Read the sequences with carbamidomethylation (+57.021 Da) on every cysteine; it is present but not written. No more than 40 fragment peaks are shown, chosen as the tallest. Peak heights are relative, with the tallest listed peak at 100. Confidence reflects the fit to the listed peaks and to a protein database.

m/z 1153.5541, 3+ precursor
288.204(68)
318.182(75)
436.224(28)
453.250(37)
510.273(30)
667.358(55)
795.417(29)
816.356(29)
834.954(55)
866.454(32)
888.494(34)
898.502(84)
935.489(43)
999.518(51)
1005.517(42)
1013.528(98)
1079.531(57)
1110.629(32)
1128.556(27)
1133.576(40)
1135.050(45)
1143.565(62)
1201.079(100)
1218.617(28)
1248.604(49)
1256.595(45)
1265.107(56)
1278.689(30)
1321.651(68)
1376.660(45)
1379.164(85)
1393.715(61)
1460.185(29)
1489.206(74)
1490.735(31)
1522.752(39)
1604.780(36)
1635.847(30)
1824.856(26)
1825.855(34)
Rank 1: LGFYGYDLQDQCGASNSLAIRN(deam)DEAAPLELR isolated at M+1 90%
Calculated monoisotopic mass: 3456.6256 Da
Cleavages seen: 15 of 30
Observed mass: 3457.640 Da (M+1 peak)
Interpreted peaks:
288.204(68) = y(2)
318.182(75) = b(3)
436.224(28) = unknown
453.250(37) = unknown
510.273(30) = unknown
667.358(55) = unknown
795.417(29) = unknown
816.356(29) = b(7)
834.954(55) = y(15)++
866.454(32) = unknown
888.494(34) = unknown
898.502(84) = y(8)
935.489(43) = y(17)++
999.518(51) = y(19)++
1005.517(42) = unknown
1013.528(98) = y(9)
1079.531(57) = y(20)++
1110.629(32) = unknown
1128.556(27) = y(10)
1133.576(40) = unknown
1135.050(45) = y(21)-NH3++
1143.565(62) = y(21)++
1201.079(100) = y(22)++
1218.617(28) = unknown
1248.604(49) = unknown
1256.595(45) = y(23)-NH3++
1265.107(56) = y(23)++
1278.689(30) = unknown
1321.651(68) = y(24)++
1376.660(45) = unknown
1379.164(85) = y(25)++
1393.715(61) = unknown
1460.185(29) = unknown
1489.206(74) = y(27)++
1490.735(31) = unknown
1522.752(39) = unknown
1604.780(36) = unknown
1635.847(30) = unknown
1824.856(26) = unknown
1825.855(34) = unknown

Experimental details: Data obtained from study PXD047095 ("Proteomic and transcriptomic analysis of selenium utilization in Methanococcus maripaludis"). Sample source (organism): Methanococcus maripaludis. Conditions of this sample: strain: JJ (DSM 2067); genome: CP026606; material: cells; medium: McSe medium. The protease here was trypsin. Mass spectrometer: Q Exactive. Fragmentation method: HCD.